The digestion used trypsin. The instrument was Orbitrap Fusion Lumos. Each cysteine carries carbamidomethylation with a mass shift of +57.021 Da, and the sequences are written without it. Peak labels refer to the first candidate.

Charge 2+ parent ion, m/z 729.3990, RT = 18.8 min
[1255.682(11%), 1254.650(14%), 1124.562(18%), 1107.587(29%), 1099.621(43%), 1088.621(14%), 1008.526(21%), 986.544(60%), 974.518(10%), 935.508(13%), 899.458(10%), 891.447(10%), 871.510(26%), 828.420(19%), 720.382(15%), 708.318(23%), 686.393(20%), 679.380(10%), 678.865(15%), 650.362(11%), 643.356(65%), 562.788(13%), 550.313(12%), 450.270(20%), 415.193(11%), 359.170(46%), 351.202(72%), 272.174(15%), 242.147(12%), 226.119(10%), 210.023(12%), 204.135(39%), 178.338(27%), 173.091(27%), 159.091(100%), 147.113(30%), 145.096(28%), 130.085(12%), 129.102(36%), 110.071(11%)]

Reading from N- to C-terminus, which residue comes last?
K, that is, lysine.

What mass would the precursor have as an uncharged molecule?
The neutral mass is 1456.783 Da, from (m/z − 1.00728) × 2.

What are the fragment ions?
- y1, 147.113
- y2, 204.135
- y3, 351.202
- y4, 450.270
- y6, 686.393
- y8, 871.510
- y9, 986.544
- y10, 1099.621
- y10++, 550.313
- y11++, 643.356
- y12++, 678.865
- b2, 173.091
- b3, 359.170
- b9, 1008.526
- b10, 1107.587
- b11, 1254.650
- y1-H2O, 129.102
- y1-NH3, 130.085
- b8-H2O, 891.447
- a2, 145.096
- precursor-H2O++, 720.382
- WLD internal, 415.193
- H immonium, 110.071
- W immonium, 159.091

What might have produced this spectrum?
1) TAWLDGKHVVFGK (high)